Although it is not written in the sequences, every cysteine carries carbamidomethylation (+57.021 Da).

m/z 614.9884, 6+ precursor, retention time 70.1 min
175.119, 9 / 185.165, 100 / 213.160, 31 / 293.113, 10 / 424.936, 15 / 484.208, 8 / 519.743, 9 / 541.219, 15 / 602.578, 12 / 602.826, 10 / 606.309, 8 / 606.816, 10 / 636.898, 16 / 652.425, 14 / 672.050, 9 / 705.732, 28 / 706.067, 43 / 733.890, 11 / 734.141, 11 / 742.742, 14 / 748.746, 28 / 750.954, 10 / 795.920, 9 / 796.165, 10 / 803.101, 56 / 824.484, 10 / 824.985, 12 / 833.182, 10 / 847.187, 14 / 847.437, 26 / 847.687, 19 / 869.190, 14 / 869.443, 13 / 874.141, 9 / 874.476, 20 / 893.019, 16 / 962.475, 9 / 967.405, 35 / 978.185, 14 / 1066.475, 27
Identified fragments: 175.119 y1, 185.165 a2, 213.160 b2, 293.113 internal-YE, 424.936 y10³⁺, 636.898 y10²⁺, 652.425 y5, 672.050 y16³⁺, 705.732 y17³⁺, 706.067 y17³⁺ isotope, 748.746 y18³⁺, 750.954 y12²⁺, 803.101 y19³⁺, 824.484 y13²⁺, 824.985 y13²⁺ isotope, 874.141 y22³⁺, 874.476 y22³⁺ isotope, 893.019 y14²⁺, 978.185 y26³⁺
Likeliest peptide: LVSGMQHPGSAGGVYETTQHFIDIKEHLHIVKR - fairly high, 90%
Modifications: none | Formula: C164H258N48O47S | Calculated mass: 3683.8995 Da | Bonds covered: 13 of 32 | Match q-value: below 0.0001 | From protein: Protein ERGIC-53 (LMAN1, P49257) | Position in protein: 416-448 | Organism: Homo sapiens | Measured neutral mass: 3683.887 Da | Residues whose order the peaks leave open: L1-V2, S3-H7, P8-A11, G12-V14, T18-Q19, I22-D23, I24-L28, H29-K32

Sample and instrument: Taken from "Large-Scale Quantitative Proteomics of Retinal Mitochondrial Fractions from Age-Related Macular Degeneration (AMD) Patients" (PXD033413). Sample source (organism): Homo sapiens. Peptides were produced with trypsin as the protease. Analysis was carried out on Orbitrap Fusion Lumos.